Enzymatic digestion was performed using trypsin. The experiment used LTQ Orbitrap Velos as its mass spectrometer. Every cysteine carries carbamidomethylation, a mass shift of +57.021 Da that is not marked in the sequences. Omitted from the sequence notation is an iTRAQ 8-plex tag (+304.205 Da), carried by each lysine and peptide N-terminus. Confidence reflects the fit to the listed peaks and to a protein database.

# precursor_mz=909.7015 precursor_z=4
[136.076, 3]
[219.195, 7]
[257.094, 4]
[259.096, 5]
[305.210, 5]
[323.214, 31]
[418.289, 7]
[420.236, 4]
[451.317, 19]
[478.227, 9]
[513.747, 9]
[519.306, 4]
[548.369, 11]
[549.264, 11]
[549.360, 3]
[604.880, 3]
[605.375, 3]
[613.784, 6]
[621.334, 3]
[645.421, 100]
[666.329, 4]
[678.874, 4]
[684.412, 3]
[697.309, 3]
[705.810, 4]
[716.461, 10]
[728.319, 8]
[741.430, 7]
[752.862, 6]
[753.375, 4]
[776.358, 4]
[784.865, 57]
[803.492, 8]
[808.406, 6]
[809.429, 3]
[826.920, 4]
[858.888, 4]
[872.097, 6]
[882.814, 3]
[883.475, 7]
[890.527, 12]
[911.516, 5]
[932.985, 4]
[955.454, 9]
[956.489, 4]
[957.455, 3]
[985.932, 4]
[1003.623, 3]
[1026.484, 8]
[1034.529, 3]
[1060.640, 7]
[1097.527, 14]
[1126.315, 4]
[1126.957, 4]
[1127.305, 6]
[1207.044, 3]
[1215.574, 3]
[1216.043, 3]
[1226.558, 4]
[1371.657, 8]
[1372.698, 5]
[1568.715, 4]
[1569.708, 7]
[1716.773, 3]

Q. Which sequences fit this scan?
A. DVM(+15.99)AAM(+15.99)AAEDNLFGGTGAAGGNAFGLSSAPPK
Est. probability: 99%

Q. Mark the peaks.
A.
305.210 whole tag
323.214 y3^2+
420.236 b1
451.317 y1
519.306 b2
548.369 y2
645.421 y3
716.461 y4
803.492 y5
808.406 b5
890.527 y6
955.454 b6
1003.623 y7
1026.484 b7
1034.529 y20^2+
1060.640 y8
1097.527 b8
1226.558 b9
1568.715 b12
1569.708 b12 isotope

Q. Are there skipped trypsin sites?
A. There are none.